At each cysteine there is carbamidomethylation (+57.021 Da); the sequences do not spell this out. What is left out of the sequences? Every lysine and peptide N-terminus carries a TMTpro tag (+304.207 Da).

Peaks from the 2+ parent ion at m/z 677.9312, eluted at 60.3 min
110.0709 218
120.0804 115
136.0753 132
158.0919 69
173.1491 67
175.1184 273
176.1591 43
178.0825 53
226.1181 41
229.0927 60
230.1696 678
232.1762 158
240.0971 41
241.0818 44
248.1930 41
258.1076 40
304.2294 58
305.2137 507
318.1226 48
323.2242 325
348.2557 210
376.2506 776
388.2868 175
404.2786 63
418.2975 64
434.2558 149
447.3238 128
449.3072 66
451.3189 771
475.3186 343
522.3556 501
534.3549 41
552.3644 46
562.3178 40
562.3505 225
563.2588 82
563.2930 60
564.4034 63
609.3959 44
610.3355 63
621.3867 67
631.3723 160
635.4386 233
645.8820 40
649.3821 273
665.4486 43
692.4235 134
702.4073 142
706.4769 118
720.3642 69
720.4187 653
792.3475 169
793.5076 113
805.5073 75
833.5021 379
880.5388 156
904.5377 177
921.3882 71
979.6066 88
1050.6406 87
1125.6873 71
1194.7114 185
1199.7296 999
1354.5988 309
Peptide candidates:
1. AVSSAIAK (99%)
Modified residues: only the fixed ones | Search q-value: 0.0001 | Protein match: Talin-1 (Tln1, P26039) | Species: Mus musculus | Order not shown by the fragments: none
What each peak is: 305.2137 tag ion; 348.2557 a1; 376.2506 b1; 447.3238 a2; 451.3189 y1; 475.3186 b2; 522.3556 y2; 534.3549 a3; 562.3505 b3; 621.3867 a4; 631.3723 b4-H2O; 635.4386 y3; 649.3821 b4; 692.4235 a5; 702.4073 b5-H2O; 706.4769 y4; 720.4187 b5; 793.5076 y5; 805.5073 a6; 833.5021 b6; 880.5388 y6; 904.5377 b7; 979.6066 y7

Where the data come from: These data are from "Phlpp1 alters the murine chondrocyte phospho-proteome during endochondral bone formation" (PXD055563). Origin (species): Mus musculus. Recorded for this sample: material: chondrocytes; extract: total protein (unenriched); fraction: 11. Digestion: trypsin. Spectra from Orbitrap Fusion Lumos.